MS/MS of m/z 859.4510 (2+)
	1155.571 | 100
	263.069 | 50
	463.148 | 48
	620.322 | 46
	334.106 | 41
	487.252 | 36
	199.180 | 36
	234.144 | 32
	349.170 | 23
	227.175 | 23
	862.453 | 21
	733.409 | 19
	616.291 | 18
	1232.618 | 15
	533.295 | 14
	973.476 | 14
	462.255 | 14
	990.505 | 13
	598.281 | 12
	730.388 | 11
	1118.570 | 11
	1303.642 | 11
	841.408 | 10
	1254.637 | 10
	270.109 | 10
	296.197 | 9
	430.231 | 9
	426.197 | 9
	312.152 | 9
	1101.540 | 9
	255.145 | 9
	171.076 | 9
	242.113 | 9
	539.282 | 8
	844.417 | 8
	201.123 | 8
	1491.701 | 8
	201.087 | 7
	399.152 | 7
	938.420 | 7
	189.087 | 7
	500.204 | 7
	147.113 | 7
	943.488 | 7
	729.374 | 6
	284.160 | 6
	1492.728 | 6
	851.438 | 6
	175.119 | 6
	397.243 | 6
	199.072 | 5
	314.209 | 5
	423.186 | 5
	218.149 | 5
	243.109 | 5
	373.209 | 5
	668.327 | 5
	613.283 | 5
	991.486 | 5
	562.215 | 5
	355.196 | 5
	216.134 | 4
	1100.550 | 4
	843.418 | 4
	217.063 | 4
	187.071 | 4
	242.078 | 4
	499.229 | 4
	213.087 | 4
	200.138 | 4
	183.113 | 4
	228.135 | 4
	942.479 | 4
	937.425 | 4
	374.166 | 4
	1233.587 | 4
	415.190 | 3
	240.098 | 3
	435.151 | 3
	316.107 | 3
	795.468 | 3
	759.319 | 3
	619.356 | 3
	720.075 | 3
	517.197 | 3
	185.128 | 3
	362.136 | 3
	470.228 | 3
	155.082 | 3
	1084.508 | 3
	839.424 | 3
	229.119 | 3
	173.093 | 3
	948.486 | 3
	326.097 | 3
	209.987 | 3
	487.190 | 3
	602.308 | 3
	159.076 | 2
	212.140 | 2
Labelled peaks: 620.32 (y6); 487.25 (y9-NH3++); 199.18 (a2); 234.14 (y2); 349.17 (y3); 227.18 (b2); 862.45 (y8); 733.41 (y7); 1232.62 (y11); 533.30 (y5); 973.48 (y9-NH3); 462.26 (y4); 990.51 (y9); 1118.57 (y10); 1303.64 (y12); 296.20 (b3-H2O); 1101.54 (y10-NH3); 1491.70 (y14); 147.11 (y1); 397.24 (b4-H2O); 314.21 (b3); 373.21 (int. LSTA); 216.13 (y2-H2O); 1100.55 (y10-H2O); 374.17 (int. STAN); 415.19 (int. TANQ); 839.42 (b8-NH3); 602.31 (y6-H2O)
Candidate peptides: {"LLSTANQQEISALDSK": "99%"}
Chemical formula: C72H124N20O28; Calculated monoisotopic mass: 1716.8894 Da; Precursor mass error: -1.1 ppm; Bonds covered: 14 of 15; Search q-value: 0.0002; Taxon: Homo sapiens; Neutral mass: 1716.887 Da; Peptide ends: one end was not made by the enzyme

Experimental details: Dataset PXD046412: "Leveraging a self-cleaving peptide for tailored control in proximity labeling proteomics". Sample: Homo sapiens. Experimental condition: material: cells; extract: streptavidin pull-down of biotinylated proteins. Proteolysis: trypsin. The experiment used Q Exactive HF as its mass spectrometer. Fragments with a clear isotope pattern were recalculated as singly charged ions.